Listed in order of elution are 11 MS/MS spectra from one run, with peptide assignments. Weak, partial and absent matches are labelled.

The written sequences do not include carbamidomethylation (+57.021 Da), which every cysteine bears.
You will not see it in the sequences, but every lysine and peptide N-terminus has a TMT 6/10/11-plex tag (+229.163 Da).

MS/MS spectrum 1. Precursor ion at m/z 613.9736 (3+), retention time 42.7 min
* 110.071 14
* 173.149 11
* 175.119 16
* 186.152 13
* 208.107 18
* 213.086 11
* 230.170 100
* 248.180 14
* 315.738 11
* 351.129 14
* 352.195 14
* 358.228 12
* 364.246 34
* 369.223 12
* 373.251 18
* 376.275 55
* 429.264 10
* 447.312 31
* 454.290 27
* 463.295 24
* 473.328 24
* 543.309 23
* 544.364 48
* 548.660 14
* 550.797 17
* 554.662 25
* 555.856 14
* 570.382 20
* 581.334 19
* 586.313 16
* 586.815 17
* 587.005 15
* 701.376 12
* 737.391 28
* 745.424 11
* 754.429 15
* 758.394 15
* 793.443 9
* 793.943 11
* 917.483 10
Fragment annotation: 376.28 = y1 +K; 447.31 = y2 +A; 544.36 = y3 +P; 358.23 = b2 +GA; 429.26 = b3 +A; 543.31 = b4 +N; 701.38 = b6 +AS; 758.39 = b7 +G; 230.17 = tag ion
Call: GAANASGSS(ph)PDAPAK at M+1 [likely, 80%]; alternatively GAANASGS(ph)SPDAPAK at M+1 [unlikely, 15%]
The site of the modification is ambiguous.

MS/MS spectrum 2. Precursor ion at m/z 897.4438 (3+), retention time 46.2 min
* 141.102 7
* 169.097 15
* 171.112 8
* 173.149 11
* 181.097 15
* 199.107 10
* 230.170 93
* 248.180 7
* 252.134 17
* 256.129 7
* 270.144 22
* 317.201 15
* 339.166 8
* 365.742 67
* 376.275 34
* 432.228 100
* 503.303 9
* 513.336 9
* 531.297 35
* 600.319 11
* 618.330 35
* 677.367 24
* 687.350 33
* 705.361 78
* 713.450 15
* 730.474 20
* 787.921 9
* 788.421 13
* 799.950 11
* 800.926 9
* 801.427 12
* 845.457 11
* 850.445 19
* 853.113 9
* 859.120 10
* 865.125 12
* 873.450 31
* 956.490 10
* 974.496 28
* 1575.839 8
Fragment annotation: 376.28 = y1 +K; 730.47 = y4 +PTR; 365.74 = y4^2+; 317.20 = b1 +S; 432.23 = b2 +N(deam); 531.30 = b3 +V; 713.45 = y4-NH3; 600.32 = b4-H3PO4; 687.35 = b5-H3PO4; 956.49 = b8-H3PO4; 503.30 = a3; 252.13 = internal PAT-H2O; 256.13 = internal SPA; 270.14 = internal PAT; 230.17 = tag ion
Call: SN(deam)VS(ph)SPATPTASSSSSTTPTRK [likely, 65%]; alternatively other [unlikely, 35%]

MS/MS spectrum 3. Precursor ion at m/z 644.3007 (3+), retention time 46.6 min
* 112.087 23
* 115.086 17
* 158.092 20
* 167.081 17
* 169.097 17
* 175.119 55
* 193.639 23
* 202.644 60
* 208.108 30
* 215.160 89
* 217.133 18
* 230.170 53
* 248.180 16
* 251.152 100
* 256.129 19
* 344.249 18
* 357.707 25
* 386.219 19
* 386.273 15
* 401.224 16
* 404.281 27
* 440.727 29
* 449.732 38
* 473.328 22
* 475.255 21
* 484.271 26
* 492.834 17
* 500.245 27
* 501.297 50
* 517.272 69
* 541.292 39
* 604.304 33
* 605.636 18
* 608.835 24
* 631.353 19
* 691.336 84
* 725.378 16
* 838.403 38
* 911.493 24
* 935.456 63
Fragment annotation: 175.12 = y1 +R; 517.27 = y5; 604.30 = y6 +S; 691.34 = y7 +S; 838.40 = y8 +F; 935.46 = y9 +P; 386.27 = b1 +R; 193.64 = b1^2+; 501.30 = b2 +N(deam); 251.15 = b2^2+; 158.09 = y1-NH3; 500.25 = y5-NH3; 484.27 = b2-NH3; 541.29 = b3-NH3; 449.73 = b7-H3PO4^2+; 169.10 = internal PA; 256.13 = internal SPA; 112.09 = Imm-R-NH3; 230.17 = tag ion
Call: RN(deam)GPS(ph)SSPFSSPASSR [probable, 90%]

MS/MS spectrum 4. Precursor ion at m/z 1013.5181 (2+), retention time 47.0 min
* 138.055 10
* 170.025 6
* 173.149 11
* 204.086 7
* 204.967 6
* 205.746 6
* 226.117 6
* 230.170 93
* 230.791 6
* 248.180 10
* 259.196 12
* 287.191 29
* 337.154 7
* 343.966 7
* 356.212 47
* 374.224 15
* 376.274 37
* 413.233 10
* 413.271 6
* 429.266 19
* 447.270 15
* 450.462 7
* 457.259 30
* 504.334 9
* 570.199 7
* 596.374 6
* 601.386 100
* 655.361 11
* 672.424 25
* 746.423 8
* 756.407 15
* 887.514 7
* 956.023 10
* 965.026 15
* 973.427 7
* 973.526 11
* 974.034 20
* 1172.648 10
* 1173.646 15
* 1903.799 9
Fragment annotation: 376.27 = y1 +K; 504.33 = y2 +Q; 601.39 = y3 +P; 672.42 = y4 +A; 887.51 = y6 +SQ; 1172.65 = y9 +PTS; 287.19 = b1 +G; 374.22 = b2 +S; 356.21 = b2-H2O; 457.26 = b3-H3PO4; 655.36 = b5-H3PO4; 756.41 = b6-H3PO4; 259.20 = a1; 226.12 = internal PQ; 230.17 = tag ion
Call: GST(ph)PTTPTSSQAPQK [likely, 70%]; alternatively GSTPTT(ph)PTSSQAPQK [unlikely, 15%]; alternatively GSTPT(ph)TPTSSQAPQK [unlikely, 10%]; alternatively GS(ph)TPTTPTSSQAPQK [unlikely, 5%]
The site of the modification is ambiguous.

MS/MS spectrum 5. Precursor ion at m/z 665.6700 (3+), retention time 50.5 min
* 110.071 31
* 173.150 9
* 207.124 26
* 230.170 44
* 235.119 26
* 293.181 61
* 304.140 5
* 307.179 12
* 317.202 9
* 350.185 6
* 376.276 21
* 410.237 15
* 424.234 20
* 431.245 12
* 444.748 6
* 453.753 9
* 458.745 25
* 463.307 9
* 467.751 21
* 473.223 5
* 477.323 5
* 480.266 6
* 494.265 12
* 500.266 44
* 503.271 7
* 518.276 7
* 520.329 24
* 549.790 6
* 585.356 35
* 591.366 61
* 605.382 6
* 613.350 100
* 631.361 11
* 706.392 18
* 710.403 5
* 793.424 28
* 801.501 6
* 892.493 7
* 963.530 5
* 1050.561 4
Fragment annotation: 376.28 = y1 +K; 463.31 = y2 +S; 520.33 = y3 +G; 591.37 = y4 +A; 317.20 = b1 +S; 431.25 = b2 +N; 473.22 = b6^2+; 500.27 = b3-H3PO4; 613.35 = b4-H3PO4; 710.40 = b5-H3PO4; 424.23 = b6-H3PO4^2+; 467.75 = b7-H3PO4^2+; 503.27 = b8-H3PO4^2+; 207.12 = internal PH-CO; 235.12 = internal PH; 110.07 = Imm-H; 230.17 = tag ion
Call: SNS(ph)LPHSAVSNAGSK at M+1 [probable, 90%]

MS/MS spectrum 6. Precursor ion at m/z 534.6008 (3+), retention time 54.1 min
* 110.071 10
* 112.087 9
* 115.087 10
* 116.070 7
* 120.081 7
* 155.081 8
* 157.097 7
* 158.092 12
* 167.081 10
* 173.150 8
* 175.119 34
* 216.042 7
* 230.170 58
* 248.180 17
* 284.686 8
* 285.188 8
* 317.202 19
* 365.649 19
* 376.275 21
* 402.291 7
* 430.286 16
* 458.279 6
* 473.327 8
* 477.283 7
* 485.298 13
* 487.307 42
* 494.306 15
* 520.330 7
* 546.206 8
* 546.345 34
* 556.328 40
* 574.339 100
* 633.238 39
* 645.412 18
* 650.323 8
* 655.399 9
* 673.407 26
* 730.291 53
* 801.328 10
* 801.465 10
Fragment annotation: 175.12 = y1 +R; 546.21 = y4 +Y(ph)GA; 633.24 = y5 +S; 730.29 = y6 +P; 365.65 = y6^2+; 801.33 = y7 +A; 317.20 = b1 +S; 430.29 = b2 +L; 487.31 = b3 +G; 574.34 = b4 +S; 673.41 = b5 +V; 801.47 = b6 +Q; 158.09 = y1-NH3; 556.33 = b4-H2O; 655.40 = b5-H2O; 402.29 = a2; 546.35 = a4; 645.41 = a5; 112.09 = Imm-R-NH3; 216.04 = Imm-Y(ph); 230.17 = tag ion
Call: SLGSVQAPSY(ph)GAR [confident, 99%]
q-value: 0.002

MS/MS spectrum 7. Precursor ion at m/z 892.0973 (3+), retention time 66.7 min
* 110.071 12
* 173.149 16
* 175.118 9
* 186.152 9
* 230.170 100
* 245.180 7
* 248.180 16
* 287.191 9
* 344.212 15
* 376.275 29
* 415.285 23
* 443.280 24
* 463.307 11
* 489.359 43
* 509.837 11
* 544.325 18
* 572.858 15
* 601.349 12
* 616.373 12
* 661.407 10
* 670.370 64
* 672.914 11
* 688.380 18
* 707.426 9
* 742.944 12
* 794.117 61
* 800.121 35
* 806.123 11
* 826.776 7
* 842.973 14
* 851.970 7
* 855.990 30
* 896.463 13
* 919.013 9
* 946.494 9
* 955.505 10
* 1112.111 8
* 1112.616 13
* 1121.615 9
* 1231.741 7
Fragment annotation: 376.28 = y1 +K; 489.36 = y2 +L; 245.18 = y2^2+; 661.41 = y4 +GD; 509.84 = y5^2+ +K; 287.19 = b1 +G; 344.21 = b2 +G; 443.28 = b3 +V; 544.33 = b4 +T; 601.35 = b5 +G; 572.86 = y7-H3PO4^2+; 1231.74 = y8-H3PO4; 616.37 = y8-H3PO4^2+; 672.91 = y9-H3PO4^2+; 670.37 = b6-H3PO4; 896.46 = b8-H3PO4; 415.29 = a3; 230.17 = tag ion
Call: GGVTGS(ph)PEAS(ph)ISGS(ph)KGDLK [probable, 90%]; alternatively GGVTGS(ph)PEAS(ph)IS(ph)GSKGDLK [unlikely, 10%]
The site of the modification is ambiguous.

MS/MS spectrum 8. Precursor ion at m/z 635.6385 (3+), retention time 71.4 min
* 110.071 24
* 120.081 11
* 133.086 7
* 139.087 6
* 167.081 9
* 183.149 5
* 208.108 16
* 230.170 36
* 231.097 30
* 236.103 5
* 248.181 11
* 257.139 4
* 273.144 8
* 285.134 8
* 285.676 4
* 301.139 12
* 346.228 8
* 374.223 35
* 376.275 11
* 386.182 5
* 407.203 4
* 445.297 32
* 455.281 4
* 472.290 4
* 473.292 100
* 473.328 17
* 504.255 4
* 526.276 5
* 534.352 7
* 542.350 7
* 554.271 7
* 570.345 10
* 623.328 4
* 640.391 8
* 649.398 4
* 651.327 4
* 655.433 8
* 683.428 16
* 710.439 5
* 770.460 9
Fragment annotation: 231.10 = y2 +PD; 374.22 = b2 +GS; 473.29 = b3 +V; 570.35 = b4 +P; 683.43 = b5 +L; 770.46 = b6 +S; 455.28 = b3-H2O; 346.23 = a2; 445.30 = a3; 542.35 = a4; 655.43 = a5; 257.14 = internal HF-CO; 285.13 = internal HF; 386.18 = internal THF; 407.20 = internal PATH; 504.26 = internal PPATH; 554.27 = internal PATHF; 651.33 = internal PPATHF; 110.07 = Imm-H; 120.08 = Imm-F; 230.17 = tag ion
Call: GSVPLSSS(ph)PPATHFPD [unlikely, 30%]; alternatively GSVPLSSSPPAT(ph)HFPD [unlikely, 25%]; alternatively GSVPLSS(ph)SPPATHFPD [unlikely, 10%]; alternatively other [unlikely, 35%]
The site of the modification is ambiguous.

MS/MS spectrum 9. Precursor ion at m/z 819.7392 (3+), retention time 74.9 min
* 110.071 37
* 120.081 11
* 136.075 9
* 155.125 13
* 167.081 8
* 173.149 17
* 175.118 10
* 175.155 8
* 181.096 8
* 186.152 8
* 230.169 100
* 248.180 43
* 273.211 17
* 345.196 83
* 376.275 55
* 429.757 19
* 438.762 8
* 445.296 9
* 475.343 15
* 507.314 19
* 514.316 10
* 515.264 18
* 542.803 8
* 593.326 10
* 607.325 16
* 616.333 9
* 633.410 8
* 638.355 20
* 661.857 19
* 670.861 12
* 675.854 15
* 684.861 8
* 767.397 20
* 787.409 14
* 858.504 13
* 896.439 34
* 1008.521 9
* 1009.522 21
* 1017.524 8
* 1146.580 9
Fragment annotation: 376.28 = y1 +K; 507.31 = y2 +M; 638.36 = y3 +M; 767.40 = y4 +E; 896.44 = y5 +E; 1009.52 = y6 +L; 1146.58 = y7 +H; 345.20 = b1 +N(deam); 858.50 = b4-H3PO4; 429.76 = b4-H3PO4^2+; 542.80 = b6-H3PO4^2+; 607.33 = b7-H3PO4^2+; 675.85 = b8-H3PO4^2+; 445.30 = internal KS; 110.07 = Imm-H; 230.17 = tag ion
Call: N(deam)S(ph)KSPEEHLEEMMK [probable, 90%]

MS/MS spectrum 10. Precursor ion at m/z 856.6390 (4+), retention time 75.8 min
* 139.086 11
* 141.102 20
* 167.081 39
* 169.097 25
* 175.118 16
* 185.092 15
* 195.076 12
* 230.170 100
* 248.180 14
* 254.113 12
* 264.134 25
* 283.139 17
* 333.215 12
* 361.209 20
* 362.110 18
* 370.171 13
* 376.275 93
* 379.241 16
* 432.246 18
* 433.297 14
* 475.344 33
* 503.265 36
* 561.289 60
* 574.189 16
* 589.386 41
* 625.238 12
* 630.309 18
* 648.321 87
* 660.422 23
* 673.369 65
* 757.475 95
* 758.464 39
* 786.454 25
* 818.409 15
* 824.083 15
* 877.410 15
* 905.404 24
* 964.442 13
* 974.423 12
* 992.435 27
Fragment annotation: 376.28 = y1 +K; 475.34 = y2 +V; 589.39 = y3 +N; 660.42 = y4 +A; 757.48 = y5 +P; 379.24 = y5^2+; 361.21 = b1 +M; 432.25 = b2 +A; 561.29 = b3 +E; 648.32 = b4 +S; 905.40 = b6 +PC; 992.44 = b7 +S; 630.31 = b4-H2O; 974.42 = b7-H2O; 333.22 = a1; 877.41 = a6; 964.44 = a7; 141.10 = internal PA-CO; 167.08 = internal SP-H2O; 169.10 = internal PA; 185.09 = internal SP; 283.14 = internal PAN; 362.11 = internal PPS(ph); 230.17 = tag ion
Call: MAESPCSPS(ph)GQQPPS(ph)PPSPDELPANVK at M+1 [possible, 50%]; alternatively MAESPCS(ph)PSGQQPPS(ph)PPSPDELPANVK at M+1 [unlikely, 15%]; alternatively MAESPCSPSGQQPPS(ph)PPS(ph)PDELPANVK at M+1 [unlikely, 10%]; alternatively other [unlikely, 25%]
The site of the modification is ambiguous.

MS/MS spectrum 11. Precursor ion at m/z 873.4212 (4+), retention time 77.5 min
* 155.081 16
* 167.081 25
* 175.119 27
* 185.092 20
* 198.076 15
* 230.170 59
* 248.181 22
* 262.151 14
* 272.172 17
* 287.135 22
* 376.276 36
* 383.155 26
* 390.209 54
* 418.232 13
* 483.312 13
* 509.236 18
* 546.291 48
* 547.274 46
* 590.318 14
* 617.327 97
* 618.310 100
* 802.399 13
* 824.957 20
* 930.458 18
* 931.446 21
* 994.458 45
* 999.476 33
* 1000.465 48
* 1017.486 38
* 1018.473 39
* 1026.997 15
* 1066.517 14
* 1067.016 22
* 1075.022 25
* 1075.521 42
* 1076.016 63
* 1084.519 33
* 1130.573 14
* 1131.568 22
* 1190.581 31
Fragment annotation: 175.12 = y1 +R; 262.15 = y2 +S; 390.21 = y3 +Q; 994.46 = y9; 1190.58 = y11 +PV; 418.23 = b2 +MG; 546.29 = b3 +Q; 617.33 = b4 +A; 1075.52 = y10-H2O; 1075.02 = y20-H3PO4^2+; 1131.57 = y21-H3PO4^2+; 999.48 = b8-NH3; 509.24 = internal PPAQD; 230.17 = tag ion
Call: MGQAPSQSLLPPAQDQPRS(ph)PVPSAFSDQSR at M+2 [likely, 75%]; alternatively other [unlikely, 25%]

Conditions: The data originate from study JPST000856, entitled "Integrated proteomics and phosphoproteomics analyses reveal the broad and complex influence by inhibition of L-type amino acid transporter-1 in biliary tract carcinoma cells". Organism: Homo sapiens. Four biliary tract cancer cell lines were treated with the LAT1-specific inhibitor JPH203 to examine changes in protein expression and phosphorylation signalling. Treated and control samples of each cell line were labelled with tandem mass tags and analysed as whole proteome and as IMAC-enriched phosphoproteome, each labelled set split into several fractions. Sample conditions: strain: HuCCT1; material: biliary tract cancer cells; extract: IMAC phosphopeptide enrichment. The digestion used trypsin. What were the spectra measured on? Q Exactive.